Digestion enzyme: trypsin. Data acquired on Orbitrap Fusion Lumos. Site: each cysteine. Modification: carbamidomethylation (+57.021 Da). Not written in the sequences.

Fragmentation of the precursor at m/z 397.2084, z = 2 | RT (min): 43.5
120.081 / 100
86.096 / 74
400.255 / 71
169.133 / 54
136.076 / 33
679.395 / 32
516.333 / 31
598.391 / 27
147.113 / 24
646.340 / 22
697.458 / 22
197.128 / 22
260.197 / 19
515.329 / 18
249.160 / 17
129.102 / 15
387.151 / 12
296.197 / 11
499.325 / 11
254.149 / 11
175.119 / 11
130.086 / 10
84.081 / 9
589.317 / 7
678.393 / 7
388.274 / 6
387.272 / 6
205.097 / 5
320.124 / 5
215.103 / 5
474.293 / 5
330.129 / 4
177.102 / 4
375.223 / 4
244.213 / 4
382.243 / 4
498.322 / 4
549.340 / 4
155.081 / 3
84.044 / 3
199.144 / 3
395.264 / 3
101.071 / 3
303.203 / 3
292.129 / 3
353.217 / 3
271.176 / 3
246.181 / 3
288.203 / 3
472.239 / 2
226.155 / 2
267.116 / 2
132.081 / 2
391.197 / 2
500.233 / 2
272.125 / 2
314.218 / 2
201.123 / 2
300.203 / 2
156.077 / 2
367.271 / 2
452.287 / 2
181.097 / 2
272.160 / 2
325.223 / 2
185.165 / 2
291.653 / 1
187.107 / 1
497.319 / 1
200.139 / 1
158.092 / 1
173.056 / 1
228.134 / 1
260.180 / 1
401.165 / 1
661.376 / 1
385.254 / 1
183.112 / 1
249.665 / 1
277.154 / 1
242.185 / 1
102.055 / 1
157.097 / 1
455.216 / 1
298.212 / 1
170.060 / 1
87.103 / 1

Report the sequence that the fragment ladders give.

Charge 2+ and m/z 397.2084 put the neutral mass of the precursor at 792.402 Da.

Beginning at water plus a proton (19.018), read the y ions from the C-terminus:
y1 147.113: +128.095 = K
y2 260.197: +113.084 = L/I
y3 375.223: +115.026 = D
y4 474.293: +99.070 = V
y5 589.317: +115.024 = D
y6 646.340: +57.023 = G
Going from the last y ion to the whole peptide (MH+): 147.07 = F

Start at 1.007 (a proton) and follow the b series from the N-terminus:
b2 205.097: +204.090 = a gap that could be F + G
b3 320.124: +115.027 = D

Spectrum assigned to FGDVDIK (calc. 792.402 Da). These steps cannot tell L from I.

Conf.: very high
Assigned peaks:
147.113  y1
260.197  y2
375.223  y3
474.293  y4
589.317  y5
646.340  y6
205.097  b2
320.124  b3
129.102  y1-H2O
130.086  y1-NH3
242.185  y2-H2O
177.102  a2
292.129  a3
272.125  int GDV
330.129  int DVD
387.151  int GDVD
84.081  Imm-K-NH3
86.096  Imm-L/I
120.081  Imm-F